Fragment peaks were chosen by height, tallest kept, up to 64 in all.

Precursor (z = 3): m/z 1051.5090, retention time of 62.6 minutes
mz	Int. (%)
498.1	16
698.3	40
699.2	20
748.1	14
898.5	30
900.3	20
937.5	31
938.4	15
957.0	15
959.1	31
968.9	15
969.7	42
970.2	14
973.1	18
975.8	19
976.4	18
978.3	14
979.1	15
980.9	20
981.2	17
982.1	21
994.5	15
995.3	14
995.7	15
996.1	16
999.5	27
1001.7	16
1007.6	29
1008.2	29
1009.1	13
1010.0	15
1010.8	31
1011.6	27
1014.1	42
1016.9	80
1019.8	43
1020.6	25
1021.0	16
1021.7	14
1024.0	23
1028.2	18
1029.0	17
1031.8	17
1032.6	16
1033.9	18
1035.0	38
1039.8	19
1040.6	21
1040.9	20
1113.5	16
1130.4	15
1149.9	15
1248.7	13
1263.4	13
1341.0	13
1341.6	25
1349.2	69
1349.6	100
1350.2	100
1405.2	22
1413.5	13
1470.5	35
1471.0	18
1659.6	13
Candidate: NVNQPSSQGSEGNKSGSPSDLLASLSINDHL (0.90)
Modified residues: none; Elemental formula: C129H210N40O52; Theoretical neutral mass: 3151.5018 Da; Bond coverage: 9 of 30; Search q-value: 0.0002; Neutral mass: 3151.505 Da
Labelled peaks: y4 = 498.1, y6 = 698.3, y6 M+1 = 699.2, y14++ or y22+++ = 748.1, y8 = 898.5, y9 = 969.7, b10 = 999.5, y23++ = 1149.9, y27++ = 1349.6, y28++ = 1413.5, y29++ = 1470.5

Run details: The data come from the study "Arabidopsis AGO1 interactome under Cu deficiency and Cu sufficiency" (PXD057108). This sample is of Arabidopsis thaliana origin. Experimental condition: strain: Col-0; material: seedlings; time: 12 days growth; extract: Strep-Tactin affinity purification of TST-AGO1 complexes. Digestion of the proteins employed trypsin. The measurements used Orbitrap Fusion as the mass spectrometer and CID for fragmentation. The fragment scans are low resolution (about ±0.5 m/z).